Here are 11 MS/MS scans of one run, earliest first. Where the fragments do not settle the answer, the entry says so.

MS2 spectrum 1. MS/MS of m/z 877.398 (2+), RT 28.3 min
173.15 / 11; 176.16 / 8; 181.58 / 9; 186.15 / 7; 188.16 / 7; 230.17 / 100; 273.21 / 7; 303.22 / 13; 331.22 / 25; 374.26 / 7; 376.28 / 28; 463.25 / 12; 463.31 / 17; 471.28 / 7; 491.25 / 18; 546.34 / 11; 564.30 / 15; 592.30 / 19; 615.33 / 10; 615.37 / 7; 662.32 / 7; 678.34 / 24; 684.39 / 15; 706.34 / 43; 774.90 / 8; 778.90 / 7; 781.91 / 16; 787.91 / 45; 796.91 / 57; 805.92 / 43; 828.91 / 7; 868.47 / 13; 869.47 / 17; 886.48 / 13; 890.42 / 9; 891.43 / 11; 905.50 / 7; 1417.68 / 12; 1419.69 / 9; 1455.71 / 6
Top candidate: (+229.16)-TC(+57.02)TNPSS(+79.97)SM(+15.99)SK(+229.16) [50%] / (+229.16)-TC(+57.02)TNPSSS(+79.97)M(+15.99)SK(+229.16) [45%]
Localization is not certain.
Identified fragments, taking the likeliest candidate:
mz,ion
376.28,y1
463.31,y2
331.22,b1
491.25,b2
592.30,b3
706.34,b4
890.42,b6
546.34,y3-CH4SO
303.22,a1
463.25,a2
564.30,a3
678.34,a4
230.17,cleaved tag

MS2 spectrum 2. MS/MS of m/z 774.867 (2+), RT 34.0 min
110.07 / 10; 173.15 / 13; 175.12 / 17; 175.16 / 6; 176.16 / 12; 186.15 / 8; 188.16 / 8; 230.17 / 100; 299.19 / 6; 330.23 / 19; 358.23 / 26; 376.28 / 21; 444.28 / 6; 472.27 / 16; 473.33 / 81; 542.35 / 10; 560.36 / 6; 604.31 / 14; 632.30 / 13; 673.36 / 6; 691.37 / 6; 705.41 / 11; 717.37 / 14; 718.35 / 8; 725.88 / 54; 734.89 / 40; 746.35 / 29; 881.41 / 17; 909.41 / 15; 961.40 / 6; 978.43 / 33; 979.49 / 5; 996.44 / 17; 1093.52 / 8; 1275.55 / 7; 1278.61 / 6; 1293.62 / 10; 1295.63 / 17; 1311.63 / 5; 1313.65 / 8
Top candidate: (+229.16)-QNC(+57.02)NYS(+79.97)PK(+229.16) [99%]
Calculated mass: 1547.7209 Da
Stretches of unproven order: none
Identified fragments:
mz,ion
376.28,y1
473.33,y2
358.23,b1
472.27,b2
632.30,b3
746.35,b4
909.41,b5
542.35,y3-H3PO4
705.41,y4-H3PO4
979.49,y6-H3PO4
1093.52,y7-H3PO4
978.43,b6-H3PO4
330.23,a1
444.28,a2
604.31,a3
718.35,a4
881.41,a5
725.88,parent-H3PO4(2+)
230.17,cleaved tag

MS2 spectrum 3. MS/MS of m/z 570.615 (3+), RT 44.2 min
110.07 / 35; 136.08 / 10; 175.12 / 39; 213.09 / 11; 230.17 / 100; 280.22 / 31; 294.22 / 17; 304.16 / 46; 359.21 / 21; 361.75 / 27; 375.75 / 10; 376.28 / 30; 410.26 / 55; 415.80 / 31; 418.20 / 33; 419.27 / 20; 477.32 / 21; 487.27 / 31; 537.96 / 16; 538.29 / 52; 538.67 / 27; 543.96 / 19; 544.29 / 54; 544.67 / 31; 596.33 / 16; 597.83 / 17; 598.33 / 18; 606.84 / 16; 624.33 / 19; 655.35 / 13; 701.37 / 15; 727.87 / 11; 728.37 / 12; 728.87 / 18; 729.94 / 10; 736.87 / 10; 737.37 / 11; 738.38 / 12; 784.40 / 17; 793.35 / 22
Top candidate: (+229.16)-K(+229.16)YS(+79.97)PYDNER [99%]
Calculated mass: 1708.8227 Da
Stretches of unproven order: P4-D6
Identified fragments:
mz,ion
175.12,y1
304.16,y2
418.20,y3
793.35,y6
294.22,b1(2+)
375.75,b2(2+)
410.26,b3-H3PO4(2+)
597.83,b6-H3PO4(2+)
537.96,parent-H3PO4(3+)
136.08,Imm-Y
230.17,cleaved tag
598.33,b6-H3PO4(2+) 13C

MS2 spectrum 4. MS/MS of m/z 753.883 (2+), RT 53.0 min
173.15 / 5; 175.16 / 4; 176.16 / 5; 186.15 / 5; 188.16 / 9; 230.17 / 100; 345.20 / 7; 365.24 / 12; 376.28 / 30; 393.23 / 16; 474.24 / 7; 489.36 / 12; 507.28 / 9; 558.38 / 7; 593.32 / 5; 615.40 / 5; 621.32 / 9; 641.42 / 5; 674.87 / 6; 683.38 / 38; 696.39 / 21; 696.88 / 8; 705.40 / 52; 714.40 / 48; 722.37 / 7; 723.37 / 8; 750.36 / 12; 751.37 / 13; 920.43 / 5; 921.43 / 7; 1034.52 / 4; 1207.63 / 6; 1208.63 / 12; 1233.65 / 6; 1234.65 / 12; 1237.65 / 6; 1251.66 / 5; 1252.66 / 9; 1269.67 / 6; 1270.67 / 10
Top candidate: (+229.16)-YNNETS(+79.97)LK(+229.16) [85%] / (+229.16)-YNNET(+79.97)SLK(+229.16) [10%]
Localization is not certain.
Calculated mass: 1505.7533 Da
Stretches of unproven order: T5-S6
Identified fragments, taking the likeliest candidate:
mz,ion
376.28,y1
489.36,y2
393.23,b1
507.28,b2
621.32,b3
750.36,b4
558.38,y3-H3PO4
920.43,b6-H3PO4
365.24,a1
593.32,a3
722.37,a4
230.17,cleaved tag

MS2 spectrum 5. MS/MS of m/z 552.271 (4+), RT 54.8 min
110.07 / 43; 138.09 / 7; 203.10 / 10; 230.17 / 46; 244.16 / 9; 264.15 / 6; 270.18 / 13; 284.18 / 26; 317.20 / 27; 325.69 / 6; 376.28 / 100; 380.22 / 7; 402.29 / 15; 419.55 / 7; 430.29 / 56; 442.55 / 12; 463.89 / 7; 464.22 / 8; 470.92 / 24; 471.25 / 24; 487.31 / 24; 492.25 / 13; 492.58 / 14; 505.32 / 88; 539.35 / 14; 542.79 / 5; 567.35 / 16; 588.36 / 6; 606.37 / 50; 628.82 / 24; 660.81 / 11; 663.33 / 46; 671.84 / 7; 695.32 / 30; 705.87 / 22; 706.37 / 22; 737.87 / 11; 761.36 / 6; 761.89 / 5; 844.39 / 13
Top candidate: (+229.16)-SLHM(+15.99)YRDGDS(+79.97)ITEK(+229.16) [99%]
Calculated mass: 2205.0543 Da
Stretches of unproven order: M4-D9, S10-I11
Identified fragments:
mz,ion
376.28,y1
505.32,y2
606.37,y3
317.20,b1
430.29,b2
567.35,b3
284.18,b3(2+)
660.81,b9(2+)
487.31,y2-H2O
244.16,y2-H2O(2+)
588.36,y3-H2O
695.32,b10-H3PO4(2+)
402.29,a2
539.35,a3
110.07,Imm-H
230.17,cleaved tag

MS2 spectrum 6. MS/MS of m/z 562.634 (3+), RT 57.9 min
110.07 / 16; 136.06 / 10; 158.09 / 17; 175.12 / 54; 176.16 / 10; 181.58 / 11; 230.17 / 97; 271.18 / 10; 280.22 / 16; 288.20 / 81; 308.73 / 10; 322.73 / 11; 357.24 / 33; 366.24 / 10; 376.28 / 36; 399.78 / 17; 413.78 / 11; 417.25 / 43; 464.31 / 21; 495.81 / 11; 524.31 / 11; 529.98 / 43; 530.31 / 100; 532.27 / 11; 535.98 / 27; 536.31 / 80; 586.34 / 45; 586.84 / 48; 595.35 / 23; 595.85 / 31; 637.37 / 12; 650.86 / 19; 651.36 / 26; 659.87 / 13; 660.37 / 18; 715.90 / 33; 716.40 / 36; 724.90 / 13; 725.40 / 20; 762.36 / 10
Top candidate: (+229.16)-K(+229.16)GS(+79.97)ITEDELR [98%]
Calculated mass: 1684.8803 Da
Stretches of unproven order: K1-G2, S3-I4, T5-E6
Identified fragments:
mz,ion
175.12,y1
288.20,y2
417.25,y3
532.27,y4
762.36,y6
322.73,b2(2+)
158.09,y1-NH3
271.18,y2-NH3
357.24,b3-H3PO4(2+)
413.78,b4-H3PO4(2+)
464.31,b5-H3PO4(2+)
586.34,b7-H3PO4(2+)
650.86,b8-H3PO4(2+)
529.98,parent-H3PO4(3+)
230.17,cleaved tag
586.84,b7-H3PO4(2+) 13C
651.36,b8-H3PO4(2+) 13C

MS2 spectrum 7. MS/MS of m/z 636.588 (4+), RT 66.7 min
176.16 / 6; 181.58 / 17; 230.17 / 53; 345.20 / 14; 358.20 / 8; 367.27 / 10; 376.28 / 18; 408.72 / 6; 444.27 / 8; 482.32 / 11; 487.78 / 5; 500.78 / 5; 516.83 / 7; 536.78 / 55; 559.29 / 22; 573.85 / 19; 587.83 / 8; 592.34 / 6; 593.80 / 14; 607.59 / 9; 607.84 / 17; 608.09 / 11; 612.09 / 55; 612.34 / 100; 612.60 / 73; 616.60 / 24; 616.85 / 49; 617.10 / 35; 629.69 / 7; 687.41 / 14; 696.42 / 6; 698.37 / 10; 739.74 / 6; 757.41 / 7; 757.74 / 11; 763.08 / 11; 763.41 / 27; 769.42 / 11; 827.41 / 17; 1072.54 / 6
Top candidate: (+229.16)-DVDRELDNINS(+79.97)TEK(+229.16)K(+229.16) [85%] / (+229.16)-DVDRELDNINST(+79.97)EK(+229.16)K(+229.16) [15%]
Localization is not certain.
Calculated mass: 2542.3248 Da
Stretches of unproven order: E5-D7, I9-S11, T12-E13
Identified fragments, taking the likeliest candidate:
mz,ion
376.28,y1
367.27,y2(2+)
482.32,y4(2+)
345.20,b1
444.27,b2
559.29,b3
358.20,b4(2+)
1072.54,b7
536.78,b7(2+)
593.80,b8(2+)
516.83,y5-H3PO4(2+)
573.85,y6-H3PO4(2+)
687.41,y8-H3PO4(2+)
698.37,b4-NH3
827.41,b5-NH3
612.09,parent-H3PO4(4+)
230.17,cleaved tag
612.34,parent-H3PO4(4+) 13C
612.60,parent-H3PO4(4+) 13C2

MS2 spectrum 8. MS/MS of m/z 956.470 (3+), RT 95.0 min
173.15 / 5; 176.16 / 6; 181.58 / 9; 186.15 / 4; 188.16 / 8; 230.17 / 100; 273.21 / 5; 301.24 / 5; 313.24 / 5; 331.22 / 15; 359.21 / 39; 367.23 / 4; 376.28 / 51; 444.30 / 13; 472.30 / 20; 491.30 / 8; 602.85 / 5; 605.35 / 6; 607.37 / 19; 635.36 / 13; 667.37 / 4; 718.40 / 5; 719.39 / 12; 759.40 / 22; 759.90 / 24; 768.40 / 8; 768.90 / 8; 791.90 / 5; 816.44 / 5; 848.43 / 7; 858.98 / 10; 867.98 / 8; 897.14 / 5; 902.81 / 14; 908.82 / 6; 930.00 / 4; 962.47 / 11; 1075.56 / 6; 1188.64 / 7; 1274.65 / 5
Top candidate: (+229.16)-EIYM(+15.99)K(+229.16)EES(+79.97)DLLNENNDK(+229.16) [98%]
Calculated mass: 2866.3916 Da
Stretches of unproven order: M4-D9
Identified fragments:
mz,ion
376.28,y1
491.30,y2
605.35,y3
719.39,y4
848.43,y5
962.47,y6
1075.56,y7
1188.64,y8
359.21,b1
472.30,b2
635.36,b3
718.40,b4-CH4SO
331.22,a1
444.30,a2
607.37,a3
230.17,cleaved tag

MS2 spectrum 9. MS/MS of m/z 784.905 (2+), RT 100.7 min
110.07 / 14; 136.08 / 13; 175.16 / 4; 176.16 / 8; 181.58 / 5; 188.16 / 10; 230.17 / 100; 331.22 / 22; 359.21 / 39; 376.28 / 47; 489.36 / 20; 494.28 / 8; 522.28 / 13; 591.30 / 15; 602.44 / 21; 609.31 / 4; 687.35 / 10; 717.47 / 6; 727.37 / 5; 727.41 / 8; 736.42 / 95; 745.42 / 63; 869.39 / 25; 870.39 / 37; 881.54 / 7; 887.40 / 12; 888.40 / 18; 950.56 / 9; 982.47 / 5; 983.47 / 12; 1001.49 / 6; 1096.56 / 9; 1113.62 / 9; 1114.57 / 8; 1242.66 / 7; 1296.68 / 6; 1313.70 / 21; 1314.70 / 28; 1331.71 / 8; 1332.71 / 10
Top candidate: (+229.16)-EYS(+79.97)YDILK(+229.16) [98%]
Calculated mass: 1567.7941 Da
Stretches of unproven order: S3-Y4
Identified fragments:
mz,ion
376.28,y1
489.36,y2
602.44,y3
717.47,y4
359.21,b1
522.28,b2
591.30,b3-H3PO4
869.39,b5-H3PO4
982.47,b6-H3PO4
331.22,a1
494.28,a2
136.08,Imm-Y
230.17,cleaved tag

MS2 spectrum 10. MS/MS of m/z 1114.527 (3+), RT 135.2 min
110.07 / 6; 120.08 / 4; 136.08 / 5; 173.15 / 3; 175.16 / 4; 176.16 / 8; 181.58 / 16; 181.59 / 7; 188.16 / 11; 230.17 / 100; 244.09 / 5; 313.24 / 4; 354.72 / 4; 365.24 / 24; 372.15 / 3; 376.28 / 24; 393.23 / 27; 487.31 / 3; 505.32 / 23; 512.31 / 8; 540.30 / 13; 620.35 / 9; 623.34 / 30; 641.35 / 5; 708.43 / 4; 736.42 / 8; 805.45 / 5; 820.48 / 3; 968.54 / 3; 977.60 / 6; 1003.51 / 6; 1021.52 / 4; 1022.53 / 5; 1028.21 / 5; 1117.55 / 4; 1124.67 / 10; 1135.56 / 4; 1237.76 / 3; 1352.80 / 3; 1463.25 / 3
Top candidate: (+229.16)-YFT(+79.97)LS(+79.97)M(+15.99)DNINEQENIFK(+229.16)DEK(+229.16) [99%]
Calculated mass: 3340.5584 Da
Stretches of unproven order: T3-N14
Identified fragments:
mz,ion
376.28,y1
505.32,y2
620.35,y3
977.60,y4
1124.67,y5
1237.76,y6
393.23,b1
540.30,b2
487.31,y2-H2O
623.34,b3-H3PO4
736.42,b4-H3PO4
365.24,a1
512.31,a2
244.09,int NE
372.15,int NEQ
120.08,Imm-F
136.08,Imm-Y
230.17,cleaved tag

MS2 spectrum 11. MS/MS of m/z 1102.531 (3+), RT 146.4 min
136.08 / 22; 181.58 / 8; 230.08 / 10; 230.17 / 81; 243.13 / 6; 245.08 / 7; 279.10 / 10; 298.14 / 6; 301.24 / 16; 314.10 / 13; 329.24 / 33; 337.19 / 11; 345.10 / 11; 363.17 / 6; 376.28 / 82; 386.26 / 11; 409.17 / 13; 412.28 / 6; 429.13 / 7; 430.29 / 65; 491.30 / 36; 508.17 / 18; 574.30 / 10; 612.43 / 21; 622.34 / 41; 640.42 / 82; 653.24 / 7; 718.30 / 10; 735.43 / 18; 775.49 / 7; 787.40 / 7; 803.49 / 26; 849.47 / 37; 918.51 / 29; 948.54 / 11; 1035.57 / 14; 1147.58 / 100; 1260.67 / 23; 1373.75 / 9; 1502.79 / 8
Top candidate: (+229.16)-VTPIYDNDIIEIS(+79.97)DEDESVNLMDK(+229.16) [98%]
Calculated mass: 3304.5715 Da
Stretches of unproven order: P3-I4, N7-D8, I12-E17
Identified fragments:
mz,ion
376.28,y1
491.30,y2
622.34,y3
735.43,y4
849.47,y5
948.54,y6
1035.57,y7
329.24,b1
430.29,b2
640.42,b4
803.49,b5
918.51,b6
1147.58,b8
1260.67,b9
1373.75,b10
1502.79,b11
574.30,y8-NH3(2+)
412.28,b2-H2O
301.24,a1
612.43,a4
775.49,a5
230.08,int DN
243.13,int IE
245.08,int DE
279.10,int YD
345.10,int DND
508.17,int YDND
718.30,int PIYDND
136.08,Imm-Y
230.17,cleaved tag

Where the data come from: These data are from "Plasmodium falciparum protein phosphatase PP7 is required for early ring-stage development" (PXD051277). The sample material stems from Plasmodium falciparum 3D7. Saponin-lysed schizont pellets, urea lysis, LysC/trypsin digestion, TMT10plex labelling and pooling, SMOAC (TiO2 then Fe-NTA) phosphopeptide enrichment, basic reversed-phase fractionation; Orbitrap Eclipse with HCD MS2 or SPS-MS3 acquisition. Sample details: strain: 3D7 DiCre PP7-HA:loxP; material: schizonts (saponin-lysed parasite pellet); medium: RPMI 1640 with Albumax II in human erythrocytes; extract: SMOAC phosphopeptide enrichment, basic reversed-phase fractionation; tmt channels: vehicle (DMSO) vs rapamycin-induced PP7 disruption, 5 each; fraction: fraction 4. Peptides were generated by digestion with trypsin. Fragmentation was carried out by HCD, with Orbitrap Eclipse as the instrument.